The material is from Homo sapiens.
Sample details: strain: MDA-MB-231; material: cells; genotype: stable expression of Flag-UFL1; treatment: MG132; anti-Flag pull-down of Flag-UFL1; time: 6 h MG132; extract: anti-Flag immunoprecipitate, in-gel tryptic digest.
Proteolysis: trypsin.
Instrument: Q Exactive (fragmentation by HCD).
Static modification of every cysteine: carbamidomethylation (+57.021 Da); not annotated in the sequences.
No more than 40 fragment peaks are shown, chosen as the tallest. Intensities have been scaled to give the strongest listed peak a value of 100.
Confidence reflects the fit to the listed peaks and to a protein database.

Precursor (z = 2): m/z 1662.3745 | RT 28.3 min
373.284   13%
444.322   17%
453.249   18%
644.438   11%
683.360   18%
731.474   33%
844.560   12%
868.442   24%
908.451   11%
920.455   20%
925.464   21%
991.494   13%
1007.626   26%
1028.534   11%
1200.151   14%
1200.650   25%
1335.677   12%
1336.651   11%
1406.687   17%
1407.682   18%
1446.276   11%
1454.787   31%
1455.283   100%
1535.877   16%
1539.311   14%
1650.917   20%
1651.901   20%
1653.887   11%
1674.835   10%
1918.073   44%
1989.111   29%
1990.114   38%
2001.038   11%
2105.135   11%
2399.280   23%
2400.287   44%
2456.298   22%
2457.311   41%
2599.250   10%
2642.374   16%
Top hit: LGGGMPGLGQGPPTDAPAVDTAEQVYISSLALLK - fairly confident
Elemental formula: C147H239N37O48S; Calculated mass: 3322.7119 Da; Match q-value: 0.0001; Protein match: 26S proteasome non-ATPase regulatory subunit 14 (PSMD14, O00487); Location: 7-40; Observed mass: 3322.734 Da
Fragment ions: 373.284 y3 | 444.322 y4 | 453.249 internal PGLGQ | 644.438 y6 | 683.360 b8 | 731.474 y7 | 844.560 y8 | 868.442 b10 | 925.464 b11 | 1007.626 y9 | 1200.151 y23²⁺ | 1200.650 y23²⁺+i | 1406.687 b16 | 1407.682 b16+i | 1446.276 y29-NH3²⁺ | 1454.787 y29²⁺ | 1455.283 y29²⁺+i | 1535.877 y14 | 1650.917 y15 | 1918.073 y18 | 1989.111 y19 | 1990.114 y19+i | 2399.280 y23 | 2400.287 y23+i | 2456.298 y24 | 2457.311 y24+i